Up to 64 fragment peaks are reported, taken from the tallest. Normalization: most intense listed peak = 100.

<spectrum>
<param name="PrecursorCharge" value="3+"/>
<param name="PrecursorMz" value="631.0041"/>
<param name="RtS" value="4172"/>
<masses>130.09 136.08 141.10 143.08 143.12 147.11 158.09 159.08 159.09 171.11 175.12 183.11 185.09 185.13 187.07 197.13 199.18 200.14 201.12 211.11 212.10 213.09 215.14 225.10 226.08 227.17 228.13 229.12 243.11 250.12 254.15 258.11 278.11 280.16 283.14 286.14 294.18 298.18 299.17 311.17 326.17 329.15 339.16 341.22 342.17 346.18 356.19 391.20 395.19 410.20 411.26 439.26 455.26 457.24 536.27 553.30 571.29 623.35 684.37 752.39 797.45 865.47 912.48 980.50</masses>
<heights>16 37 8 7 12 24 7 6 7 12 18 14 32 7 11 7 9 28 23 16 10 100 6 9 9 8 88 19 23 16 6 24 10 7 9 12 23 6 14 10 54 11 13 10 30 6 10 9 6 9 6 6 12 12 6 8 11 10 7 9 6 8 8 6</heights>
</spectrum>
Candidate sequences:
* VQNIAADAVPDLLNYFK	0.99
Modifications: none; Elemental formula: C87H135N21O26; Theoretical neutral mass: 1889.9887 Da; Precursor mass error: +0.9 ppm; Bonds covered: 10 of 16; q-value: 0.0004; Measured neutral mass: 1889.990 Da; Residues whose order the peaks leave open: V1-Q2, A5-P10
Fragment ions:
- y1-NH3+, 130.09
- imm(Y), 136.08
- y1+, 147.11
- a2+, 200.14
- b2-NH3+, 211.11
- b2+, 228.13
- int(AAD), 258.11
- int(DAV), 286.14
- y2+, 294.18
- int(NIA), 299.17
- int(PDL), 326.17
- int(AADA), 329.15
- int(LLN), 341.22
- b3+, 342.17
- int(QNI), 356.19
- int(LNY), 391.20
- b4+, 455.26
- y3+, 457.24
- int(PDLLN), 553.30
- y4+, 571.29
- y5+, 684.37
- y6+, 797.45
- y7+, 912.48

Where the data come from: Proteins were proteolysed with trypsin. MS/MS fragmentation: HCD.